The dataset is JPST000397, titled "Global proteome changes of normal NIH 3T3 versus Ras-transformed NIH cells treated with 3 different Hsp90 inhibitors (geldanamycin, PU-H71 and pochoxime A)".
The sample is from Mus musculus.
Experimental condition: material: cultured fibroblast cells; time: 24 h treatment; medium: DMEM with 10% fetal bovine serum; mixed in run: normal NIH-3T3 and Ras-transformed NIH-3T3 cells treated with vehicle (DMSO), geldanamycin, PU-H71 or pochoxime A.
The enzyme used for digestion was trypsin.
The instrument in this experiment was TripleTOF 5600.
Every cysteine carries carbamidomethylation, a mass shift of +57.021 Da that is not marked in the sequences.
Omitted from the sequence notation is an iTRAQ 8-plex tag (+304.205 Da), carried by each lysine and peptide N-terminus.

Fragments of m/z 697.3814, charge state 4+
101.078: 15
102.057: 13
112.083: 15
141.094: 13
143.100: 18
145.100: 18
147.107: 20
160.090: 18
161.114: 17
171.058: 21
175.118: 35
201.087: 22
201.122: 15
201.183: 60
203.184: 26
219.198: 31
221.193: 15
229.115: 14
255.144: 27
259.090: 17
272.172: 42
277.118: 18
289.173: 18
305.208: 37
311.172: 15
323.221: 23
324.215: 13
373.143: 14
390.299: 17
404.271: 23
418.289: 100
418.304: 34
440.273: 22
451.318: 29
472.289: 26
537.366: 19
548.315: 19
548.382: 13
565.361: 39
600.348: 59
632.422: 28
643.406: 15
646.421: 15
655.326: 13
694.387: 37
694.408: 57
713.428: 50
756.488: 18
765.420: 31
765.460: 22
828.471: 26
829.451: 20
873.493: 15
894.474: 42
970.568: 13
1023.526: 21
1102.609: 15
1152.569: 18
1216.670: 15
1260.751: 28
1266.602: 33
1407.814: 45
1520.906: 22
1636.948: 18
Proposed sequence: LFEAEEQDLFKDIQSLPR
Assignment confidence: confident
Could also be: none close
PTMs: only the fixed ones
Error: -5.3 ppm
Explained intensity: 45%
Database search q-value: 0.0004
Protein: EH domain-containing protein 1 (Ehd1, Q9WVK4)
Protein positions: 270-287
Fragment assignments: {"175.118": "y1+", "201.087": "int EA", "201.122": "int SL", "255.144": "y2-NH3+", "259.090": "int EE", "272.172": "y2+", "277.118": "int FE", "390.299": "a1+", "418.304": "b1+", "472.289": "y4+", "537.366": "a2+", "565.361": "b2+", "600.348": "y5+", "694.408": "b3+", "713.428": "y6+", "765.460": "b4+", "828.471": "y7+", "873.493": "y12-H2O++", "894.474": "b5+", "1023.526": "b6+", "1260.751": "y8+", "1266.602": "b8+", "1407.814": "y9+", "1520.906": "y10+"}